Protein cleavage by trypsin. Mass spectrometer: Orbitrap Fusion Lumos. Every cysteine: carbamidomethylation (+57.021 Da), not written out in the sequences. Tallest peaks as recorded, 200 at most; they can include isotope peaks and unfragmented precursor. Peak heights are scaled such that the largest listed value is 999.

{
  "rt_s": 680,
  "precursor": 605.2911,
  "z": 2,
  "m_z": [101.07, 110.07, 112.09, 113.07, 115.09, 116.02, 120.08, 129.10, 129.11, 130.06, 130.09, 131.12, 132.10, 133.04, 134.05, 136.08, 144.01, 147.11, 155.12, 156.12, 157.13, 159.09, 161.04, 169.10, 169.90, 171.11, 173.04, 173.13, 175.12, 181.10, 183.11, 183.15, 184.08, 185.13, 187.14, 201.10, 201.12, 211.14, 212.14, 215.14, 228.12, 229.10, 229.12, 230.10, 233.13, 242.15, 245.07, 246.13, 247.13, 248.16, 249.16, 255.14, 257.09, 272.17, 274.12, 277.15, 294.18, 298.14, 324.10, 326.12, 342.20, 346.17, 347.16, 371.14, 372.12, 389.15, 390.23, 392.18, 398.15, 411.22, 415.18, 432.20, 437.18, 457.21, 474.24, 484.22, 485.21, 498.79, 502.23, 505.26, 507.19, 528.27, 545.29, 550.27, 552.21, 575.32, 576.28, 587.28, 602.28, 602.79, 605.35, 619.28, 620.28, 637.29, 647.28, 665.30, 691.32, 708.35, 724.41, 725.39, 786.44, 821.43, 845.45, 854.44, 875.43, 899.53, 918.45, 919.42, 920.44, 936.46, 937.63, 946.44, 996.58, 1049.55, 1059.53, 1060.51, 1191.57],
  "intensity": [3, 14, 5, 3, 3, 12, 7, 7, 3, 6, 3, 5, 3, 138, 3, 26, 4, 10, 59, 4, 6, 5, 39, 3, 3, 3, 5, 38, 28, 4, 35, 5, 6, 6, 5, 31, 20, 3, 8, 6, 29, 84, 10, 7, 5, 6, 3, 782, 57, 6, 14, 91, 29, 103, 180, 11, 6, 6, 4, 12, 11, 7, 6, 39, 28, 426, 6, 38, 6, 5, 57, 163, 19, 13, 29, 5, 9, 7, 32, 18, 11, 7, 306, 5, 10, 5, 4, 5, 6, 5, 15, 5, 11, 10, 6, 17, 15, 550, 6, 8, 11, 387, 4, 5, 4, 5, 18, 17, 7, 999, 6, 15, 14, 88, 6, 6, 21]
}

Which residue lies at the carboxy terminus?
Arginine (R).

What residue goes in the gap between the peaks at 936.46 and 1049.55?
For a gap of 113.09, the match is leucine or isoleucine (L/I), with residue mass 113.08.

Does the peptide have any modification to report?
No, none.

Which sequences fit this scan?
* CLDLYLCPR, near certain

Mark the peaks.
112.09: imm R-NH3
129.11: imm R
133.04: a1
134.05: a1 M+1
136.08: imm Y
175.12: y1
201.12: int(LD-CO)
229.12: int(LD)
246.13: a2
247.13: a2 M+1
249.16: int(LY-CO)
255.14: y2-NH3
272.17: y2
274.12: b2
277.15: int(LY)
342.20: int(LDL)
371.14: b3-H2O
389.15: b3
390.23: int(LYL)
392.18: int(DLY)
411.22: y6 2+
415.18: y3-NH3
432.20: y3
437.18: int(YLC)
474.24: a4
484.22: b4-H2O
502.23: b4
505.26: int(LDLY)
545.29: y4
550.27: int(LYLC)
647.28: b5-H2O
665.30: b5
691.32: y5-NH3
708.35: y5
821.43: y6
918.45: y7-H2O
936.46: y7
1049.55: y8

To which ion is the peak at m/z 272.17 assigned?
Ion: y2. m/z: 272.17. Corresponds to the last 2 residues (PR), charge 1+.